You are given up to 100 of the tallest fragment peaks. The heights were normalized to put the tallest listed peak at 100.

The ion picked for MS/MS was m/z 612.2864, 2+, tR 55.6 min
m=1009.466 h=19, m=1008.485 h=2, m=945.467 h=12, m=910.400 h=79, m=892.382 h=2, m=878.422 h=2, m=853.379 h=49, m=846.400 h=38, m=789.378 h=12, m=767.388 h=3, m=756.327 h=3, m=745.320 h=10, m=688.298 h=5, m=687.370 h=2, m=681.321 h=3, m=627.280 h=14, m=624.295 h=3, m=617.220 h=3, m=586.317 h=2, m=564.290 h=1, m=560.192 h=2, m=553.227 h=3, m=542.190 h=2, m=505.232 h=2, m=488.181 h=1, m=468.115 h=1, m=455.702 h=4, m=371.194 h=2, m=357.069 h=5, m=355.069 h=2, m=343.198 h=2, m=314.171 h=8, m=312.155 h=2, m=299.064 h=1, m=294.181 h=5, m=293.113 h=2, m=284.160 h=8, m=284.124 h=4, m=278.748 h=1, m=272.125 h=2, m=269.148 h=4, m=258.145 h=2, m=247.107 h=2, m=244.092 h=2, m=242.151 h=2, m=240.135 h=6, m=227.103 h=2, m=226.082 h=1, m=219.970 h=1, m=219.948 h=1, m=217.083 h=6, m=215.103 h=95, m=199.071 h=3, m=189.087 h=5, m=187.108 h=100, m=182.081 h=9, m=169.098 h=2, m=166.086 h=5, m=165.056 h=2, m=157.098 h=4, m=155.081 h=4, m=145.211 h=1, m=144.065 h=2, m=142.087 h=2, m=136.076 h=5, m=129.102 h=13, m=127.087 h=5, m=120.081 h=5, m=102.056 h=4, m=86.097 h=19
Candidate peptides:
#1 DVVGPEGM(+15.99)EKF (confidence 0.99)
Molecular formula: C53H82N12O19S; Calculated monoisotopic mass: 1222.5540 Da; Precursor mass error: +3.5 ppm; Explained intensity: 79%; Cleavages seen: 7 of 10; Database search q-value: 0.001; Precursor neutral mass: 1222.558 Da; Stretches of unproven order: D1-V2, G7-E9
Ions assigned: imm(E) (102.056) | imm(F) (120.081) | int. GP-CO (127.087) | int. VG-CO (129.102) | int. GP (155.081) | int. VG (157.098) | y1 (166.086) | a2 (187.108) | b2 (215.103) | int. PE (227.103) | int. EK-H2O (240.135) | int. EK (258.145) | int. GPE (284.124) | y2 (294.181) | b3 (314.171) | a4 (343.198) | b4 (371.194) | y8++ (455.702) | y9++ (505.232) | y4-NH3 (553.227) | y5 (627.280) | int. PEGM(+15.99)EK (688.298) | y6 (756.327) | y7-CH4SO (789.378) | y8-CH4SO (846.400) | y7 (853.379) | y8-H2O (892.382) | y8 (910.400) | y9-CH4SO (945.467) | y9 (1009.466)

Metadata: The sample was prepared from Homo sapiens. Prep note: protease digestion skipped. Data acquired on orbitrap.